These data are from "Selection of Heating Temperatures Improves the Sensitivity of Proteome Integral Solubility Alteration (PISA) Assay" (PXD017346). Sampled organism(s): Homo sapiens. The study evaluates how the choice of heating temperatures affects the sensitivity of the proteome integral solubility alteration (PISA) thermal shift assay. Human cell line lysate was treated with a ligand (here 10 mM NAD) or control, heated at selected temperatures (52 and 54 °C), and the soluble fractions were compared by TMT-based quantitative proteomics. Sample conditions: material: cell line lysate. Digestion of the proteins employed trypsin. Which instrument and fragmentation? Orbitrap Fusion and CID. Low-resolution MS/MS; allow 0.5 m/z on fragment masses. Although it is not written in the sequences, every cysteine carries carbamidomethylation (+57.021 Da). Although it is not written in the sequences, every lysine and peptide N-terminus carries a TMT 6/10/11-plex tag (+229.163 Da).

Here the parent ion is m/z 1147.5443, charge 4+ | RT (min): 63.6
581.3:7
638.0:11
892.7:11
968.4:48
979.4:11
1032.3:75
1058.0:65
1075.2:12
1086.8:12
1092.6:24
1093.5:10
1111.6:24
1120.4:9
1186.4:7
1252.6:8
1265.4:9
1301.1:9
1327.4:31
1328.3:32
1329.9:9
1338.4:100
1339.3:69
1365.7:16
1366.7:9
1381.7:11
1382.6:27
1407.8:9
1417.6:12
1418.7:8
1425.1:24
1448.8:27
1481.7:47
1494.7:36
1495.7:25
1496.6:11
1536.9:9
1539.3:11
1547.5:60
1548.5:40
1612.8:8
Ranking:
1. ADDTFEALCIEPFSSPPELPDVMKPQDSGSSANEQAVQ plus a sodium ion in place of a proton (+21.982 Da), site not determined (toss-up)
Ions assigned:
m/z 979.4: b7
m/z 1092.6: b8
m/z 1093.5: b8 13C
m/z 1186.4: b19²⁺
m/z 1252.6: b9
m/z 1338.4: y23²⁺
m/z 1365.7: b10
m/z 1366.7: b10 13C
m/z 1381.7: y24²⁺
m/z 1417.6: y14
m/z 1418.7: y14 13C
m/z 1425.1: y25²⁺
m/z 1494.7: b11
m/z 1495.7: b11 13C
m/z 1547.5: y27²⁺